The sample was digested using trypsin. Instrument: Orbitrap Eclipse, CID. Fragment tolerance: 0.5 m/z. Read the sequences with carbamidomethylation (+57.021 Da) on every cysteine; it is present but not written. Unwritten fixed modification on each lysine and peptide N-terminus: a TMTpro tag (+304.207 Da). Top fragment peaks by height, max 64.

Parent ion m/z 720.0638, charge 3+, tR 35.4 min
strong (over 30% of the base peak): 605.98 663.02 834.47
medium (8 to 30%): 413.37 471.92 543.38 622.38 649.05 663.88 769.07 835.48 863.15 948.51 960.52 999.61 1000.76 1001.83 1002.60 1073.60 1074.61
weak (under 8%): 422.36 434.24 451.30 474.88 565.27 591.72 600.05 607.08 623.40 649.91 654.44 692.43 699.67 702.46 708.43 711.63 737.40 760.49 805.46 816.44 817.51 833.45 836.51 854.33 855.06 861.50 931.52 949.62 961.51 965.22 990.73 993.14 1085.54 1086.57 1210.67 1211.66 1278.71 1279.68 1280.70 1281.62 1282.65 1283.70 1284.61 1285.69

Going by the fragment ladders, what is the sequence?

Precursor neutral mass is 2157.170 Da (m/z 720.0638, charge state 3+).

y ladder (C-terminus first), start = water + proton (19.018):
y1 451.30: +432.28 = K(+304.21)
y2 565.27: +113.97 = N
y3 622.38: +57.11 = G
y4 737.40: +115.02 = D
y5 834.47: +97.07 = P
y6 948.51: +114.04 = N
y7 1085.54: +137.03 = H
Step from the last y ion to MH+: 1072.64 = a gap that this step does not resolve

b ladder, starting at 1.007 for a proton, read from the N-terminus:
b(n) 760.49: +759.48 = a gap that this step does not resolve
b(n) 861.50: +101.01 = T
b(n) 960.52: +99.02 = V
b(n) 1073.60: +113.08 = L/I
b(n) 1210.67: +137.07 = H

Reading, N- to C-terminus: [759.48]TVLHNPDGNK (unresolved stretches are given as masses). I and L are not distinguished.

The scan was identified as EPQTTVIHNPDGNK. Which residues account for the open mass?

759.48 = [TMTpro]-EPQT (calculated 759.409)
Whole peptide: calculated 2157.168 Da, measured 2157.170.

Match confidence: high, 99%
Fragment ions:
451.30,y1+
565.27,y2+
622.38,y3+
737.40,y4+
834.47,y5+
948.51,y6+
1085.54,y7+
543.38,y7++
600.05,y8++
863.15,y13++
760.49,b4+
861.50,b5+
960.52,b6+
1073.60,b7+
1210.67,b8+
605.98,b8++
663.02,b9++
769.07,b11++
816.44,y5-H2O+
931.52,y6-NH3+
1279.68,y9-H2O+
623.40,y3+ iso1
835.48,y5+ iso1
949.62,y6+ iso1
961.51,b6+ iso1
1074.61,b7+ iso1
1086.57,y7+ iso1
1211.66,b8+ iso1